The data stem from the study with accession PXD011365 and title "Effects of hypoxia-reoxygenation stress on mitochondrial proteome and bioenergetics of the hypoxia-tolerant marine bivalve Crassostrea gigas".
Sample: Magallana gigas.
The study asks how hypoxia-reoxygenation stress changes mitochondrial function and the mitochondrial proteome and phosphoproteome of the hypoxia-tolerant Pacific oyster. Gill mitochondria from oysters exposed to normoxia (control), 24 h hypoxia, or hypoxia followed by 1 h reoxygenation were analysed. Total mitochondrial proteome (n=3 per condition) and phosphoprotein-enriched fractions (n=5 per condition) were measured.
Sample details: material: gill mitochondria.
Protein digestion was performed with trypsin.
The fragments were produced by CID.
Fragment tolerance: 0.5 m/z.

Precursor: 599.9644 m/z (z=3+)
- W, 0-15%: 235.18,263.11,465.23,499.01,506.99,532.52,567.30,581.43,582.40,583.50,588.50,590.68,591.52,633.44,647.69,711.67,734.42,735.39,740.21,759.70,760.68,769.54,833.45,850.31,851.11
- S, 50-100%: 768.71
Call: VYGGQTESQSKPYTPR - 90%
Modifications: none
Elemental formula: C78H120N22O27
Calculated mass: 1796.8693 Da
Termini: one end was not made by the enzyme
Order taken from the database: G4-Q5, T6-K11, P12-R16
Ions assigned: 768.71 y14^2; 850.31 y15^2; 567.30 y15^3; 647.69 y11^2; 740.21 y13^2; 235.18 a2; 633.44 y5; 263.11 b2